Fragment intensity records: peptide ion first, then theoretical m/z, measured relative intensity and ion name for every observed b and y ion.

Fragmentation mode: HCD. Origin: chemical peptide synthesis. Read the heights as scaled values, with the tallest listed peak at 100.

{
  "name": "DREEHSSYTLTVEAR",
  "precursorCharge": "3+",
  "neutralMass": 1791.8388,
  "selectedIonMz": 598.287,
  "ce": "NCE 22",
  "peaks": [[175.119, 11, "y1"], [246.156, 34, "y2"], [334.143, 28, "b5++"], [344.703, 4, "y6++"], [375.199, 15, "y3"], [377.659, 44, "b6++"], [401.178, 4, "b3"], [421.175, 43, "b7++"], [474.267, 35, "y4"], [502.707, 49, "b8++"], [553.231, 80, "b9++"], [563.791, 6, "y10++"], [575.315, 100, "y5"], [609.773, 57, "b10++"], [660.297, 28, "b11++"], [667.279, 16, "b5"], [688.399, 46, "y6"], [709.831, 6, "b12++"], [774.352, 24, "b13++"], [789.446, 43, "y7"], [952.510, 17, "y8"], [1039.542, 12, "y9"], [1126.574, 6, "y10"]]
}

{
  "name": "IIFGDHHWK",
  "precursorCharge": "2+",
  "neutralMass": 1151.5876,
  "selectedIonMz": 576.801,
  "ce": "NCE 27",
  "peaks": [[147.113, 5, "y1"], [227.175, 38, "b2"], [333.192, 11, "y2"], [374.244, 2, "b3"], [390.183, 2, "y6++"], [463.717, 59, "y7++"], [470.251, 8, "y3"], [503.748, 1, "b8++"], [520.259, 27, "y8++"], [546.292, 2, "b5"], [607.310, 13, "y4"], [683.351, 3, "b6"], [722.337, 3, "y5"], [779.358, 23, "y6"], [820.410, 6, "b7"], [926.427, 100, "y7"], [1006.489, 4, "b8"], [1039.511, 6, "y8"]]
}

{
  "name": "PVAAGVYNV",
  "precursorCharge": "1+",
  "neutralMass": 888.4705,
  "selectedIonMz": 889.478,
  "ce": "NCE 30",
  "peaks": [[197.128, 34, "b2"], [232.129, 13, "y2"], [268.166, 66, "b3"], [339.203, 40, "b4"], [395.193, 15, "y3"], [396.224, 100, "b5"], [495.293, 77, "b6"], [622.320, 7, "y6"], [658.356, 21, "b7"], [772.399, 8, "b8"]]
}

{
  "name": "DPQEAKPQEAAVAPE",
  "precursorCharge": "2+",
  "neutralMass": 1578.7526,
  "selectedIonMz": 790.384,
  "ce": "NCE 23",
  "peaks": [[245.113, 100, "y2"], [316.150, 29, "y3"], [415.219, 1, "y4"], [470.188, 2, "b4"], [541.225, 4, "b5"], [547.759, 4, "b10++"], [583.278, 20, "b11++"], [632.812, 15, "b12++"], [668.331, 11, "b13++"], [669.320, 2, "b6"], [1165.548, 3, "b11"], [1264.617, 8, "b12"], [1335.654, 20, "b13"]]
}

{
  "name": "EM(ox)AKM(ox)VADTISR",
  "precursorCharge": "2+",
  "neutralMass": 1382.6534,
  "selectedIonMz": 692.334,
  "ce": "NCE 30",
  "peaks": [[175.119, 32, "y1"], [262.151, 13, "y2"], [277.085, 35, "b2"], [348.122, 10, "b3"], [476.283, 87, "y4"], [518.776, 19, "y9++"], [554.295, 58, "y10++"], [591.310, 32, "y5"], [627.813, 45, "y11++"], [662.347, 87, "y6"], [761.415, 81, "y7"], [908.451, 100, "y8"], [1036.546, 19, "y9"], [1107.583, 35, "y10"]]
}

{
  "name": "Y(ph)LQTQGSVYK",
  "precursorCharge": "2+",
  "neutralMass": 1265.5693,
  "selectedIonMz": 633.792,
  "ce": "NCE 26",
  "peaks": [[147.113, 14, "y1"], [310.176, 21, "y2"], [341.182, 1, "y6++"], [357.121, 33, "b2"], [409.245, 6, "y3"], [455.735, 13, "y8++"], [485.180, 24, "b3"], [496.277, 6, "y4"], [512.277, 6, "y9++"], [553.298, 52, "y5"], [586.227, 12, "b4"], [681.357, 26, "y6"], [714.286, 4, "b5"], [771.307, 2, "b6"], [782.404, 100, "y7"], [910.463, 54, "y8"], [1023.547, 1, "y9"]]
}

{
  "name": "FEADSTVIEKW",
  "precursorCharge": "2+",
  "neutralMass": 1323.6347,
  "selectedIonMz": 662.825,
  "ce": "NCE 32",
  "peaks": [[205.097, 10, "y1"], [277.118, 100, "b2"], [333.192, 47, "y2"], [348.155, 12, "b3"], [462.235, 26, "y3"], [463.182, 9, "b4"], [550.214, 2, "b5"], [575.319, 27, "y4"], [651.262, 2, "b6"], [674.387, 10, "y5"], [750.330, 2, "b7"], [775.435, 8, "y6"], [862.467, 17, "y7"], [977.494, 17, "y8"], [1048.531, 57, "y9"], [1177.573, 11, "y10"]]
}

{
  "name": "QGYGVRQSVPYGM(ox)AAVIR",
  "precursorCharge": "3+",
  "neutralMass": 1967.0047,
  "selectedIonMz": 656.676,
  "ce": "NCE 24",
  "peaks": [[175.119, 1, "y1"], [186.087, 2, "b2"], [288.203, 1, "y2"], [338.694, 1, "y6++"], [349.151, 1, "b3"], [367.205, 2, "y7++"], [387.271, 1, "y3"], [438.720, 6, "b8++"], [458.309, 3, "y4"], [488.254, 17, "b9++"], [497.263, 100, "y9++"], [529.346, 4, "y5"], [536.780, 3, "b10++"], [546.797, 2, "y10++"], [618.312, 2, "b11++"], [646.823, 1, "b12++"], [676.381, 3, "y6"], [732.393, 2, "y13++"], [733.403, 13, "y7"], [810.438, 6, "y15++"], [876.432, 4, "b8"], [891.970, 4, "y16++"], [896.466, 7, "y8"], [897.454, 3, "b17++"], [920.480, 4, "y17++"], [975.501, 32, "b9"], [993.519, 51, "y9"]]
}

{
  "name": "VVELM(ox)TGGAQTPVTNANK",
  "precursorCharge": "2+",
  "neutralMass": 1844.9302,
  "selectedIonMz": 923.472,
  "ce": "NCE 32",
  "peaks": [[147.113, 4, "y1"], [199.144, 41, "b2"], [261.156, 14, "y2"], [328.187, 52, "b3"], [332.193, 14, "y3"], [441.271, 15, "b4"], [446.236, 22, "y4"], [547.283, 48, "y5"], [588.306, 8, "b5"], [646.352, 3, "y6"], [689.354, 3, "b6"], [703.341, 1, "y14++"], [743.405, 100, "y7"], [746.375, 1, "b7"], [759.883, 1, "y15++"], [803.397, 2, "b8"], [844.452, 33, "y8"], [874.434, 5, "b9"], [972.511, 15, "y9"], [1002.492, 2, "b10"], [1043.548, 11, "y10"], [1100.569, 18, "y11"], [1103.540, 3, "b11"], [1157.591, 37, "y12"], [1258.639, 38, "y13"], [1405.674, 12, "y14"], [1518.758, 2, "y15"], [1647.801, 2, "y16"]]
}